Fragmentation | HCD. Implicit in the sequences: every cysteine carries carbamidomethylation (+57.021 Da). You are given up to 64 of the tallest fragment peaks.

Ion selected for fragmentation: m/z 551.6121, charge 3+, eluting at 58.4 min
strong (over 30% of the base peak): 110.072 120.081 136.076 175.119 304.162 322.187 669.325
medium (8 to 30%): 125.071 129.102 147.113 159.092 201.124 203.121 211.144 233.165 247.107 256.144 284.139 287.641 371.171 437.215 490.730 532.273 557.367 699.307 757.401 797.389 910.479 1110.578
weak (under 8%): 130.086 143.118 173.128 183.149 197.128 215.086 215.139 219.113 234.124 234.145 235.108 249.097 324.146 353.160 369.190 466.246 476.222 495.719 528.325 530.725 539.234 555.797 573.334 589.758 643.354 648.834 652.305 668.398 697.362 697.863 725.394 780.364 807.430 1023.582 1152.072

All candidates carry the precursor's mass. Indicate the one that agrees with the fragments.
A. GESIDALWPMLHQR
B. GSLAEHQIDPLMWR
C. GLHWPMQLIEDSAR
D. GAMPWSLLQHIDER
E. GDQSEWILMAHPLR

D, namely GAMPWSLLQHIDER. Matched fragment ions of the b and y series: 1 for A, 2 for B, 2 for C, 10 for D and 1 for E.

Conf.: 0.99
Ion assignments: 175.119 y_1, 304.162 y_2, 532.273 y_4, 669.325 y_5, 797.389 y_6, 910.479 y_7, 1110.578 y_9, 555.797 y_9++, 648.834 y_10++, 697.362 y_11++, 652.305 y_5-NH3, 780.364 y_6-NH3, 353.160 int(PWS-H2O), 371.171 int(PWS), 725.394 int(PWSLLQ), 110.072 immonium H, 159.092 immonium W, 697.863 y_11++ iso1